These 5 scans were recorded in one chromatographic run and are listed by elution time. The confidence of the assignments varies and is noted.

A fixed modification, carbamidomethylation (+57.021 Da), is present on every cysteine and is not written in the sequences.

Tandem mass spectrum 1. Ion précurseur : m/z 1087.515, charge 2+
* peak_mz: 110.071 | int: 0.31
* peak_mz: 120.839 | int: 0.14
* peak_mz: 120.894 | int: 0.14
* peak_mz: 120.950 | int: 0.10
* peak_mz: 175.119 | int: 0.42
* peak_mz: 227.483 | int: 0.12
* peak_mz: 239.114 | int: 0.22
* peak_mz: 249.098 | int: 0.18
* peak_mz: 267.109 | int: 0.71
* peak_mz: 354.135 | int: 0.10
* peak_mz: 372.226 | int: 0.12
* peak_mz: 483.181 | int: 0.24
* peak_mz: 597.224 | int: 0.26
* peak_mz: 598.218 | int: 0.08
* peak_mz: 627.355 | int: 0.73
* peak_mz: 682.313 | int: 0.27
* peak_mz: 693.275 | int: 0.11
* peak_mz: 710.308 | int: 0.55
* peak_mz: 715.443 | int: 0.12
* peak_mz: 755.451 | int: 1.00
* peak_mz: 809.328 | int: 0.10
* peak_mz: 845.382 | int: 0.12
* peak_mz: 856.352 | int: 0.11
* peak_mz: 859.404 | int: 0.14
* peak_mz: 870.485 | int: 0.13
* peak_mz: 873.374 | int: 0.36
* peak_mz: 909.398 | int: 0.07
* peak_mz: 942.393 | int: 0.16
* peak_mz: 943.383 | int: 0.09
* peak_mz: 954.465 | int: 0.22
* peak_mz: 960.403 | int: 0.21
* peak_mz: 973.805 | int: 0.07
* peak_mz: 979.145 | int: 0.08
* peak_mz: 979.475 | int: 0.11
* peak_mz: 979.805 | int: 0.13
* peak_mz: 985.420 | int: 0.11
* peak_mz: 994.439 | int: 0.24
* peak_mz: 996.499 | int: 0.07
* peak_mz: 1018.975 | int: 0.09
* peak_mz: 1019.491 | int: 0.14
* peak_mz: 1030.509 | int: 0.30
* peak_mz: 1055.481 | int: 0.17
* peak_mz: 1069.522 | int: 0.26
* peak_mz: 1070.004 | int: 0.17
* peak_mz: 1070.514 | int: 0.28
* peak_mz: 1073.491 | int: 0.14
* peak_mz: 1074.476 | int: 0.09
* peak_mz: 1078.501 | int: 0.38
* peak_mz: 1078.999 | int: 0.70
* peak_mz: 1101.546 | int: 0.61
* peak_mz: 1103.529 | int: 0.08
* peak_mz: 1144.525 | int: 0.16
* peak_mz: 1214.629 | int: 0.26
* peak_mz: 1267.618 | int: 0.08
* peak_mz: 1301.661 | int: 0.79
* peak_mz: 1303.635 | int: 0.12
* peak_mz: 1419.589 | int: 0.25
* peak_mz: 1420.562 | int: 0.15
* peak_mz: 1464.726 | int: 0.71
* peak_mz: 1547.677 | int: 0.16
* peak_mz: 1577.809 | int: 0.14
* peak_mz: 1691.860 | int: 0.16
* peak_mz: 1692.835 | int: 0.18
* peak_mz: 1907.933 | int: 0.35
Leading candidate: HESENLYSIACDKPQQVR
Estimated confidence: 99%
Next best: none found
Fragment assignments: 110.07 -> immonium H | 175.12 -> y1 | 239.11 -> a2 | 249.10 -> b2-H2O | 267.11 -> b2 | 483.18 -> b4 | 597.22 -> b5 | 627.36 -> y5 | 682.31 -> a6 | 693.28 -> b6-NH3 | 710.31 -> b6 | 755.45 -> y6 | 845.38 -> a7 | 856.35 -> b7-NH3 | 870.49 -> y7 | 873.37 -> b7 | 942.39 -> b8-H2O | 943.38 -> b8-NH3 | 954.47 -> y16^2 | 960.40 -> b8 | 1030.51 -> y8 | 1055.48 -> b9-H2O | 1073.49 -> b9 | 1078.50 -> precursor-H2O^2 | 1079.00 -> precursor-NH3^2 | 1101.55 -> y9 | 1144.53 -> b10 | 1214.63 -> y10 | 1301.66 -> y11 | 1419.59 -> b12 | 1464.73 -> y12 | 1547.68 -> b13 | 1577.81 -> y13 | 1691.86 -> y14 | 1907.93 -> y16

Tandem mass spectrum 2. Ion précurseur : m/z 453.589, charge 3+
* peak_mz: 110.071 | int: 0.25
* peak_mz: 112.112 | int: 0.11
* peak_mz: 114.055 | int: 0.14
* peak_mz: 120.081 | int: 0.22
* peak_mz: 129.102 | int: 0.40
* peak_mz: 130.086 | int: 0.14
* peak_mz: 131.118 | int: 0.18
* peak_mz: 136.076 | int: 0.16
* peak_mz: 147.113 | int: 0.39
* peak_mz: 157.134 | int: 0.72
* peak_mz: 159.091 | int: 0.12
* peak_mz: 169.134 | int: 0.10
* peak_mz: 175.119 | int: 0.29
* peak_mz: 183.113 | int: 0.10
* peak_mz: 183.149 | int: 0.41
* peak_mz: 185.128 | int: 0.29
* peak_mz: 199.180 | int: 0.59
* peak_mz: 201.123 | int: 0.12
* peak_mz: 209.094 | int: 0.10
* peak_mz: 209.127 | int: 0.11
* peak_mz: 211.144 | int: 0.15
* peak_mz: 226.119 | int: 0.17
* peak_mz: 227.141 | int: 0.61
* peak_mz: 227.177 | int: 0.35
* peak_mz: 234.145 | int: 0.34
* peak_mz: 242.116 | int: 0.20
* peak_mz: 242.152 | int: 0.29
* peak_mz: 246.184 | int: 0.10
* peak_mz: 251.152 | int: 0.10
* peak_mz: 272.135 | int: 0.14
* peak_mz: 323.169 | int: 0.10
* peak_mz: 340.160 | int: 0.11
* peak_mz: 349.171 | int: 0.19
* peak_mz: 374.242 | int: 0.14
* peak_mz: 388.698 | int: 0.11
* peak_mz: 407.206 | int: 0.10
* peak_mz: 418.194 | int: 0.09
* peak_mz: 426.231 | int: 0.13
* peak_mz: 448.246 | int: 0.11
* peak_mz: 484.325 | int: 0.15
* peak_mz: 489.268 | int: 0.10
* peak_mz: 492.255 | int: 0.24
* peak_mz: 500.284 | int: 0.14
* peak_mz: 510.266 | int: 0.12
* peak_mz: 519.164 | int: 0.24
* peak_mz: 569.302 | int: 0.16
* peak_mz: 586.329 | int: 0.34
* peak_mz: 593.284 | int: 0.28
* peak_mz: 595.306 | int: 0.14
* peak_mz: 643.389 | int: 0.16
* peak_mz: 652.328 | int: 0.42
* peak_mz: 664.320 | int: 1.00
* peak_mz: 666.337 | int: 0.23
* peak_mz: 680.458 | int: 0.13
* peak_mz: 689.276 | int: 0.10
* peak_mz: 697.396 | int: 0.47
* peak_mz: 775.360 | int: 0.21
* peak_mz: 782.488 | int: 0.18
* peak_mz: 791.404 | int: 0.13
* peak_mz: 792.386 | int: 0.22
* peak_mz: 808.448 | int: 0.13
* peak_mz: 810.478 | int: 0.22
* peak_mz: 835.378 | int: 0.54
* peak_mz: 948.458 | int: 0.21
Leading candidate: AILLISDDDKQK
Estimated confidence: 90%
Next best: none found
Fragment assignments: 129.10 -> y1-H2O | 130.09 -> y1-NH3 | 147.11 -> y1 | 157.13 -> a2 | 185.13 -> b2 | 418.19 -> y7^2 | 500.28 -> y4-H2O | 835.38 -> y7 | 948.46 -> y8

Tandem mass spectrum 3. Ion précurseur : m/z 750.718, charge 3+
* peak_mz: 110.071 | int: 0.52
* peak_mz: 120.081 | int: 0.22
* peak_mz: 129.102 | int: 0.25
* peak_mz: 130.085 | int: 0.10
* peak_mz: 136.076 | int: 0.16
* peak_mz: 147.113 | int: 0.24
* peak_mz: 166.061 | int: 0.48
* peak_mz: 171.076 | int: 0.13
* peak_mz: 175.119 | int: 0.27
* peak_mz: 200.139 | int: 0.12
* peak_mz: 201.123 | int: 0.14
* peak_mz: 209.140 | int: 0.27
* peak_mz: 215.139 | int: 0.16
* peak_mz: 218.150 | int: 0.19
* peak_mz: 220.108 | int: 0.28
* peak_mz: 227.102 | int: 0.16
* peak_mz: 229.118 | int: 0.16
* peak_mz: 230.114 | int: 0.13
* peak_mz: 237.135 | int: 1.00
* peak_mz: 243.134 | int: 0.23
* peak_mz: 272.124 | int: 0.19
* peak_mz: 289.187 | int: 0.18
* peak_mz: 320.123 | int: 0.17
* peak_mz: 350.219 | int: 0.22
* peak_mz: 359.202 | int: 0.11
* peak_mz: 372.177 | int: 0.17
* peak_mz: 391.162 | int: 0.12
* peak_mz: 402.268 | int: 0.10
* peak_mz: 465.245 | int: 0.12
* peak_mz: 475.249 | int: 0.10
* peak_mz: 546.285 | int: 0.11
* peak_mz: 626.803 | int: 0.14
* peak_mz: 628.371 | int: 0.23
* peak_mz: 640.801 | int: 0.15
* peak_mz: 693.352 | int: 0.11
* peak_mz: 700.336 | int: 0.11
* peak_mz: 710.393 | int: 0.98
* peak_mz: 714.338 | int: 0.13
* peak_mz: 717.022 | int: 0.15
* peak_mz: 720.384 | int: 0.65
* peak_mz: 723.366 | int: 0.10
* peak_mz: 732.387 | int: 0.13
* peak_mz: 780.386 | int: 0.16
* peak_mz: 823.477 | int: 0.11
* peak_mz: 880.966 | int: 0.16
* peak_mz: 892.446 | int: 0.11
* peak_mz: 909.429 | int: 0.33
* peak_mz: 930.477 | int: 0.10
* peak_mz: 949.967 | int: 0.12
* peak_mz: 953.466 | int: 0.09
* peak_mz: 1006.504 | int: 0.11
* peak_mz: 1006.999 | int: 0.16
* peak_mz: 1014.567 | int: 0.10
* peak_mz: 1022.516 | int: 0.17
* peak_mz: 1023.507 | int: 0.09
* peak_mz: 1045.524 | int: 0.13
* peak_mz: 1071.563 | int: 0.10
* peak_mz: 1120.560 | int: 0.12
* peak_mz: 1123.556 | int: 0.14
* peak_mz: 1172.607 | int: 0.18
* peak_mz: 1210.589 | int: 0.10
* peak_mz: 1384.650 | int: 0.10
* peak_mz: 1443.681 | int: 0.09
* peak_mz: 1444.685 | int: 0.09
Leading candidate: FDGAVTLTHSGGHFIPAAAPQR
Estimated confidence: 90%
Next best: none found
Fragment assignments: 110.07 -> immonium H | 120.08 -> immonium F | 175.12 -> y1 | 320.12 -> b3 | 391.16 -> b4 | 640.80 -> b13^2 | 710.39 -> y7 | 714.34 -> b14^2 | 723.37 -> y14^2 | 823.48 -> y8 | 880.97 -> y17^2
Further peaks fit a co-eluting peptide: STTSTIESFAAQEK/2 at m/z 750.36, with 147.11 -> y1 | 475.25 -> y4 | 546.29 -> y5 | 693.35 -> y6 | 780.39 -> y7 | 909.43 -> y8 | 1022.52 -> y9 | 1123.56 -> y10 | 1210.59 -> y11

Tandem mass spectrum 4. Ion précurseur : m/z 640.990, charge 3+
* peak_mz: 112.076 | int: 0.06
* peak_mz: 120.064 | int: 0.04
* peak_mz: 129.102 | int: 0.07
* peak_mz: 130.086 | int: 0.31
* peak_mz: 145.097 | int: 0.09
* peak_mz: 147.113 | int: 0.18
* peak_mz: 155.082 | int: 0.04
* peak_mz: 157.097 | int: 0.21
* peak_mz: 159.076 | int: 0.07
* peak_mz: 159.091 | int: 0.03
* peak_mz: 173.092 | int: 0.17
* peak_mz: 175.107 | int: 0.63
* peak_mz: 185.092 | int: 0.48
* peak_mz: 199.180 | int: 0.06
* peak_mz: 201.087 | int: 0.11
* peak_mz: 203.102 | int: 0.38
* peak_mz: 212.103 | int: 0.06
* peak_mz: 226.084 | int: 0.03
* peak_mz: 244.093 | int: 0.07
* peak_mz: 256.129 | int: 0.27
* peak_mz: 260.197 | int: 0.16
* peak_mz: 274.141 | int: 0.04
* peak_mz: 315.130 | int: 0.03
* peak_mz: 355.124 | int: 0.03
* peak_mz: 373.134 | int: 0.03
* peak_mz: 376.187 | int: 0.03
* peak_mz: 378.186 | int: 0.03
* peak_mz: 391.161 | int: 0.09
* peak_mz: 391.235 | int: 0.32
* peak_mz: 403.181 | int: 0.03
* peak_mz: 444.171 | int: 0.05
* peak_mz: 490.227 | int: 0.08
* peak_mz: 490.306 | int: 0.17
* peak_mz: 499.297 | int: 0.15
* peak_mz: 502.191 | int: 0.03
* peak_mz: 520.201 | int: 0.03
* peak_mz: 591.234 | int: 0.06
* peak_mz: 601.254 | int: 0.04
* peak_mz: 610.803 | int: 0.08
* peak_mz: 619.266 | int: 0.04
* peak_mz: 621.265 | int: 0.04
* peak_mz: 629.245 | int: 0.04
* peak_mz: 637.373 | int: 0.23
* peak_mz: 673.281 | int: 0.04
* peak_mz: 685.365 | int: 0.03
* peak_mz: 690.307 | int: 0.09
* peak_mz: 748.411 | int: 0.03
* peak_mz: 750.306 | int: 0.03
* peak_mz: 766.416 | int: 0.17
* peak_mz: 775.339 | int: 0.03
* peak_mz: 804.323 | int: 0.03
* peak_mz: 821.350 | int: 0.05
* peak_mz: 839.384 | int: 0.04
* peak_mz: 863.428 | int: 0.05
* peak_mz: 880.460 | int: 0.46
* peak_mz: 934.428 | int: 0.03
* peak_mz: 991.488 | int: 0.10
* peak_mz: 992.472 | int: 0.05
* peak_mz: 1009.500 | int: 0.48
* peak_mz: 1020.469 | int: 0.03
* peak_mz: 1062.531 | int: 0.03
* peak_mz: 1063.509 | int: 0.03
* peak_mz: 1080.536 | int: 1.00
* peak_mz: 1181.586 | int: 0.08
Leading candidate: ILQQDWSDHLADPAGVR
Estimated confidence: 60%
Next best: none found
Fragment assignments: 159.09 -> immonium W | 199.18 -> a2 | 499.30 -> y5 | 685.37 -> y7 | 839.38 -> y15-NH3^2
Further peaks fit a co-eluting peptide: TTAENEFVMLK/2 at m/z 641.82, with 147.11 -> y1 | 203.10 -> b2 | 260.20 -> y2 | 274.14 -> b3 | 391.24 -> y3 | 403.18 -> b4 | 490.31 -> y4 | 637.37 -> y5 | 766.42 -> y6 | 880.46 -> y7 | 1009.50 -> y8 | 1080.54 -> y9 | 1181.59 -> y10

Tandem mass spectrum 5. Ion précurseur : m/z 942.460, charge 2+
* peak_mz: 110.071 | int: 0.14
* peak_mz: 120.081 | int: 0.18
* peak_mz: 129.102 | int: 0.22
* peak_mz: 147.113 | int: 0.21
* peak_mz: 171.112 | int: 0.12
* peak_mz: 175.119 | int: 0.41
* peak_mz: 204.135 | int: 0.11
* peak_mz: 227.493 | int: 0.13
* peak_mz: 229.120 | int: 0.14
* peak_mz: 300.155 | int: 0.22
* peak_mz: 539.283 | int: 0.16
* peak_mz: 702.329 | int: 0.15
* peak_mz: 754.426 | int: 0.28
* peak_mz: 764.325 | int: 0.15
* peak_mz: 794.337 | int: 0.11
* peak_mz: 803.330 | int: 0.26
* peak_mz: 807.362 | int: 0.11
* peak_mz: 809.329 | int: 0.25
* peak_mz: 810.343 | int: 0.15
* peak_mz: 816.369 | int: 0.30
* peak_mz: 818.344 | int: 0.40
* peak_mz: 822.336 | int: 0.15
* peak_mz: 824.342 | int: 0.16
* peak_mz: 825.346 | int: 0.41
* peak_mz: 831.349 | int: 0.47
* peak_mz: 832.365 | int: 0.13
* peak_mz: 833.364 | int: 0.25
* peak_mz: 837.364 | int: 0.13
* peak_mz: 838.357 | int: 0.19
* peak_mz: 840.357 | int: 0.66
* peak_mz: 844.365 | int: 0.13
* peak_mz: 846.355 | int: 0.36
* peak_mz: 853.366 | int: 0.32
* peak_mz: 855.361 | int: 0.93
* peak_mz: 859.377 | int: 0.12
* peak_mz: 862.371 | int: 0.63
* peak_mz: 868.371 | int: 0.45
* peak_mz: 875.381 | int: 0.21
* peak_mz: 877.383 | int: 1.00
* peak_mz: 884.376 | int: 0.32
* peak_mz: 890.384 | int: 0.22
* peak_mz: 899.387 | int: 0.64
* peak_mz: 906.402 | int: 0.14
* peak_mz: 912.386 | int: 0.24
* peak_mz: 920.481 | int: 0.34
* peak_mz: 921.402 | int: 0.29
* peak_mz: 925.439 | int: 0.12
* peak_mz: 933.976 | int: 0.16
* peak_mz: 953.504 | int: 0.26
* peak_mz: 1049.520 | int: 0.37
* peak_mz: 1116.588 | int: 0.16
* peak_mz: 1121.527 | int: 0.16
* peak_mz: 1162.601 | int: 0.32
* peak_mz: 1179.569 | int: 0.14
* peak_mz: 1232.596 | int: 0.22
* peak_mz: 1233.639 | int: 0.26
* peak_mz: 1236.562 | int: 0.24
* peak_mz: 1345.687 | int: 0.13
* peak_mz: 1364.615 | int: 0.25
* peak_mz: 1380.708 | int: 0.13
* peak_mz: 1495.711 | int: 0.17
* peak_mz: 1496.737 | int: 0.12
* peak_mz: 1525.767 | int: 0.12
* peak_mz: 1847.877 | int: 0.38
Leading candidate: TGMVDFALESGGGSVLSTR
Estimated confidence: 90%
Next best: none found
Fragment assignments: 120.08 -> immonium F | 175.12 -> y1 | 920.48 -> y10 | 1049.52 -> y11 | 1162.60 -> y12 | 1233.64 -> y13 | 1380.71 -> y14

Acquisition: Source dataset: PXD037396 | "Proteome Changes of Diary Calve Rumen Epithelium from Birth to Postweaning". Sample: Bos taurus. Rumen epithelium ground in liquid nitrogen, lysed in urea buffer, reduced, alkylated, acetone precipitated, trypsin digested and C18 desalted. Label-free nanoLC-MS/MS on a C18 column with a Q Exactive HF, data-dependent top-40 HCD. Sample conditions: strain: Holstein; material: rumen epithelium. Proteins were proteolysed with trypsin. Fragmentation: HCD; instrument: Q Exactive HF.